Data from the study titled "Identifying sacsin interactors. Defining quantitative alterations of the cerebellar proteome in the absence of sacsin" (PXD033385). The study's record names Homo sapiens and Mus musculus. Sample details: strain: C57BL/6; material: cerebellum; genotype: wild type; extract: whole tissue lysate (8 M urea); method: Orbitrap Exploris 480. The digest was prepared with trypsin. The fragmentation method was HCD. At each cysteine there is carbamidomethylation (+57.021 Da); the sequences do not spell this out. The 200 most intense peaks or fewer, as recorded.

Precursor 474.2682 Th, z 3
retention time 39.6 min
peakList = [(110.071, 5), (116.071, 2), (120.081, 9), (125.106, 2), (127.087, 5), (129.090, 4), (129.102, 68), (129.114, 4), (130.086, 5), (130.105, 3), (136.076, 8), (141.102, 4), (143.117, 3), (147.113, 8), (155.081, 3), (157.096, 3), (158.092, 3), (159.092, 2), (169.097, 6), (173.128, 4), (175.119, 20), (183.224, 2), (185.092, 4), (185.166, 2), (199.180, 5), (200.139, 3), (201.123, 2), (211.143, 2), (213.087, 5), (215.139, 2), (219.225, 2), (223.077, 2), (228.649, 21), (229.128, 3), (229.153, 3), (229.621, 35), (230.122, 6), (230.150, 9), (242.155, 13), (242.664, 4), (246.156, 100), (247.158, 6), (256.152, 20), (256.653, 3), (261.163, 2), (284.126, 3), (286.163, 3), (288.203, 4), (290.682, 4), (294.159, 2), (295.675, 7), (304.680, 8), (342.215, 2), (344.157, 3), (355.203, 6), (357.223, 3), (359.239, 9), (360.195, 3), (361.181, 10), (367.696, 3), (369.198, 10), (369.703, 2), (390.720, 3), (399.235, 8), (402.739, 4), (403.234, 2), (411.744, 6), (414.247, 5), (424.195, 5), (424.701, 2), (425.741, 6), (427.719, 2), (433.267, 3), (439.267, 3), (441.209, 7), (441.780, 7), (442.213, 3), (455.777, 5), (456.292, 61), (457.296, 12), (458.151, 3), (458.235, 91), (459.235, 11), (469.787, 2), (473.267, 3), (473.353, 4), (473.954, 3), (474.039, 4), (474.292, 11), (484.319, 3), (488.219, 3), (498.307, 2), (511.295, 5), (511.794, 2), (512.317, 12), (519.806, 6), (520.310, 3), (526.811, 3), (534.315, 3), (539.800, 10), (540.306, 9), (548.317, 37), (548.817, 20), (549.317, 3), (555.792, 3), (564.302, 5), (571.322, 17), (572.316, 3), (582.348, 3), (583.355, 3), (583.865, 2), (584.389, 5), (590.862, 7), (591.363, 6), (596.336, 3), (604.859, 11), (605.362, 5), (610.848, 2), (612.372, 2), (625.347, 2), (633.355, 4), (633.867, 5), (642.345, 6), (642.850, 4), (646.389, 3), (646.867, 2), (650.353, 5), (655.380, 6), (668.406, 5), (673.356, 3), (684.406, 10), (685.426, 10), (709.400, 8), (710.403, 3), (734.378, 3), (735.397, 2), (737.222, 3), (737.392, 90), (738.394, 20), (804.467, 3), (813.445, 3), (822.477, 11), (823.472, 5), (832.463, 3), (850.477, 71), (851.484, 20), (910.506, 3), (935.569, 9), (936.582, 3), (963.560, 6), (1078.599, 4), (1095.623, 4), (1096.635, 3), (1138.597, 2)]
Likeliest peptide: SLRGPPELLPDAR (0.99)
PTMs: none; Chemical formula: C62H105N19O19; Calculated monoisotopic mass: 1419.7834 Da; Matched intensity: 51%; Cleavages seen: 11 of 12; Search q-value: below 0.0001; Protein match: Rho guanine nucleotide exchange factor 33 (Arhgef33, Q8BW86); Organism: Mus musculus; Observed mass: 1419.783 Da
Fragment assignments: 127.09 (int(GP-CO)) | 129.11 (imm. R) | 155.08 (int(GP)) | 158.09 (y1-NH3) | 173.13 (a2) | 175.12 (y1) | 185.09 (int(PD-CO)) | 201.12 (b2) | 211.14 (int(LP)) | 213.09 (int(PD)) | 229.13 (y2-NH3) | 229.62 (y4++) | 230.12 (y4++ iso1) | 246.16 (y2) | 247.16 (y2 iso1) | 256.15 (b5++) | 256.65 (b5++ iso1) | 284.13 (int(PDA)) | 286.16 (y5++) | 295.68 (b6-H2O++) | 304.68 (b6++) | 344.16 (y3-NH3) | 357.22 (b3) | 360.20 (b7-H2O++) | 361.18 (y3) | 369.20 (b7++) | 369.70 (b7++ iso1) | 414.25 (b4) | 425.74 (b8++) | 441.21 (y4-NH3) | 442.21 (y4-NH3 iso1) | 458.24 (y4) | 459.24 (y4 iso1) | 511.30 (b5) | 571.32 (y5) | 684.41 (y6) | 709.40 (a7) | 710.40 (a7 iso1) | 737.39 (b7) | 738.39 (b7 iso1) | 813.45 (y7) | 822.48 (a8) | 832.46 (b8-H2O) | 850.48 (b8) | 851.48 (b8 iso1) | 935.57 (a9) | 963.56 (b9)